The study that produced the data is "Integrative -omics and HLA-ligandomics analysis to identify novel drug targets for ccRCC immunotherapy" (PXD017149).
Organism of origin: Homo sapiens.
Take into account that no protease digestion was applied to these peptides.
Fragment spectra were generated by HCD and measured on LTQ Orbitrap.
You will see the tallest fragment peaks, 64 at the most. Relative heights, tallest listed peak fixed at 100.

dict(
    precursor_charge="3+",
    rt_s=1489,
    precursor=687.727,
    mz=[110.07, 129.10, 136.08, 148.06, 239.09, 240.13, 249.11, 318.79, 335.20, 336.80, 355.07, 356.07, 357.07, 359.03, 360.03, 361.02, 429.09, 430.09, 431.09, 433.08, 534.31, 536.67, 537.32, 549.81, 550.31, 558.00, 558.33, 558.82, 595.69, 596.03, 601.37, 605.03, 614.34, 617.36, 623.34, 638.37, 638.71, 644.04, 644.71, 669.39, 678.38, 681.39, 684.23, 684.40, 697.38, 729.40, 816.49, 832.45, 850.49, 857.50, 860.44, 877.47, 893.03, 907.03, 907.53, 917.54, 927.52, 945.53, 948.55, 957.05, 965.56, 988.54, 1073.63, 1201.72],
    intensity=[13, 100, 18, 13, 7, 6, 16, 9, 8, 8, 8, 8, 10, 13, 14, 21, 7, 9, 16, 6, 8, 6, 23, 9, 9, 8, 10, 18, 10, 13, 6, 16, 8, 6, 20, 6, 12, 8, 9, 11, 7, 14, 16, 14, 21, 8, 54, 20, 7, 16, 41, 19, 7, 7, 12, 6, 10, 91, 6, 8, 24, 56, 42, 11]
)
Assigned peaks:
148.06 y1
249.11 y2
617.36 y5
816.49 y7
945.53 y8
1073.63 y9
537.32 y9++
1201.72 y10
601.37 y10++
965.56 y16++
644.04 y16+++
697.38 b6
860.44 b7
988.54 b8
558.82 b9++
623.34 b10++
850.49 b14++
907.03 b15++
927.52 y8-H2O
957.05 y16-NH3++
549.81 b9-H2O++
614.34 b10-H2O++
678.38 b11-H2O++
948.55 b16-H2O++
669.39 a6
832.45 a7
729.40 int PVRNVY
136.08 imm Y
550.31 b9-H2O++ iso1
907.53 b15++ iso1
Suggested sequence: MPVRNVYKKEKARVITE, confident, 99%
Elemental formula: C91H157N27O25S
Calculated monoisotopic mass: 2060.1565 Da
Bonds covered: 10 of 16
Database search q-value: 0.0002
Protein: Large ribosomal subunit protein eL13 (RPL13, P26373)
Location: 155-171
Taxon: Homo sapiens
Measured neutral mass: 2060.159 Da